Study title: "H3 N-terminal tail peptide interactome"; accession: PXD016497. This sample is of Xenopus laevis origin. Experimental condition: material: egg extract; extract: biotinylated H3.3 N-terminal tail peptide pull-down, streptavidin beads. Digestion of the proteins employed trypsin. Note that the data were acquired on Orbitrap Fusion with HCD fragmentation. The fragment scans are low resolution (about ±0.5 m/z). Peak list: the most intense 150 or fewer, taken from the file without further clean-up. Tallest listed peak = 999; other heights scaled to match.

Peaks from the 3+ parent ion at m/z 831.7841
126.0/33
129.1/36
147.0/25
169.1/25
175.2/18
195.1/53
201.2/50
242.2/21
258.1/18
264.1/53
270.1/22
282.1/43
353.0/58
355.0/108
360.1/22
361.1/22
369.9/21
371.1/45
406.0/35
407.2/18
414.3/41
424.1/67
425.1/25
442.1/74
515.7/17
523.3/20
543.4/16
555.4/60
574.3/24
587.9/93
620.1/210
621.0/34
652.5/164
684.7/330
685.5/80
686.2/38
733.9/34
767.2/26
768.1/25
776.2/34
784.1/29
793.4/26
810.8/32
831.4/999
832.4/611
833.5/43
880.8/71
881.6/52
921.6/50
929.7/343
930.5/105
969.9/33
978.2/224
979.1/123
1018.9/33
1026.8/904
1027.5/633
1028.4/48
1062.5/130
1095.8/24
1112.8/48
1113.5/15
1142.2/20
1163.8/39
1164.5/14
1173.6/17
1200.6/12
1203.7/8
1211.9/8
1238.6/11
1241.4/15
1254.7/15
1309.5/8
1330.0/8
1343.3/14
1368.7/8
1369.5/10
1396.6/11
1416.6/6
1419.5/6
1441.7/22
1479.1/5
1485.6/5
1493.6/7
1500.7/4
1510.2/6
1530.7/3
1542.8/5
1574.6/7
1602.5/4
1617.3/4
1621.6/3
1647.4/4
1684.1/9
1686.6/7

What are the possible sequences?
APTTAPPPPPPIRPGQSGPPPPPNR - almost certain, 99%

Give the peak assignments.
1026.8 -> y20++, 929.7 -> y18++, 684.7 -> y20+++, 978.2 -> y19++, 620.1 -> y18+++, 652.5 -> y19+++, 1062.5 -> y21++, 587.9 -> y17+++, 442.1 -> b5+, 555.4 -> y16+++, 1112.8 -> y22++, 371.1 -> b4+, 414.3 -> a5+, 784.1 -> y15++, 169.1 -> b2+, 270.1 -> b3+, 175.2 -> y1+, 1200.6 -> y12+

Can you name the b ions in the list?
b2, b3, b4 and b5.

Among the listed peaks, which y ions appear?
y1, y12, y15, y16, y17, y18, y19, y20, y21 and y22.

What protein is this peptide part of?
Neural Wiskott-Aldrich syndrome protein isoform X1 (wasl.S, A0A8J1MTW5), residues 326 to 350 (other genes whose proteins hold it: 2).

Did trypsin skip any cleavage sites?
Missed cleavages: none.